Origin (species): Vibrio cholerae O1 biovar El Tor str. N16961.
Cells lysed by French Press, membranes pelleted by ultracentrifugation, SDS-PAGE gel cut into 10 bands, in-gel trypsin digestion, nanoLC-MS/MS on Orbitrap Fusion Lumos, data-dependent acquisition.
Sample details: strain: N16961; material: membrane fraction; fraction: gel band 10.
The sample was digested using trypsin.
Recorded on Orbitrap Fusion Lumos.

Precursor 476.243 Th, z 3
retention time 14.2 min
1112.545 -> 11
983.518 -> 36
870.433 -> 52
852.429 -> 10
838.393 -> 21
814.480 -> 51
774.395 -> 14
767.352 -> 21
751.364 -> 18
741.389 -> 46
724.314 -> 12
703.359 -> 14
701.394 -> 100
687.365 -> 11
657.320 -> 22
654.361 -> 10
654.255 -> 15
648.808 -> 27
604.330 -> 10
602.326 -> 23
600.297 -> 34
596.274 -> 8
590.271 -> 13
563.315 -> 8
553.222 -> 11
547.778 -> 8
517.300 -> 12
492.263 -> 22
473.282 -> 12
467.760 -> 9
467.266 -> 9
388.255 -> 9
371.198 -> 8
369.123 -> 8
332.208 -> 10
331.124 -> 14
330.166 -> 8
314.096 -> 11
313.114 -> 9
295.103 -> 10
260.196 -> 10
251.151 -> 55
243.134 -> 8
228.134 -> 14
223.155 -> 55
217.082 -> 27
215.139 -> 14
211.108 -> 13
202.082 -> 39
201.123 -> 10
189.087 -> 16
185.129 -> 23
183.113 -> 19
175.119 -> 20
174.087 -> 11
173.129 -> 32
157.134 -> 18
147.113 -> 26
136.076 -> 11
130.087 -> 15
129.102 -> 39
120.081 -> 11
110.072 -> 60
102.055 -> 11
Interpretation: INSELESHEQIK
Confidence: very strong, 99%
Modified residues: none | Molecular formula: C60H99N17O23 | Calculated monoisotopic mass: 1425.7100 Da | Share of listed intensity explained: 40% | Protein match: Long-chain-fatty-acid--CoA ligase, putative (VC_2341, Q9KPM6) | Residues: 504-515 | Precursor neutral mass: 1425.707 Da
Fragment ions:
E immonium 102.055
H immonium 110.072
y1-H2O 129.102
y1-NH3 130.087
y1 147.113
b2-NH3 211.108
b2 228.134
y2 260.196
internal-NSE-H2O 313.114
internal-SEL 330.166
internal-NSE 331.124
y6++ 371.198
y3 388.255
y8++ 492.263
y4 517.300
y9-H2O++ 547.778
y10++ 600.297
y11-NH3++ 648.808
y5 654.361
y11++ 657.320
y6 741.389
y7-H2O 852.429
y7 870.433
y8 983.518
y9 1112.545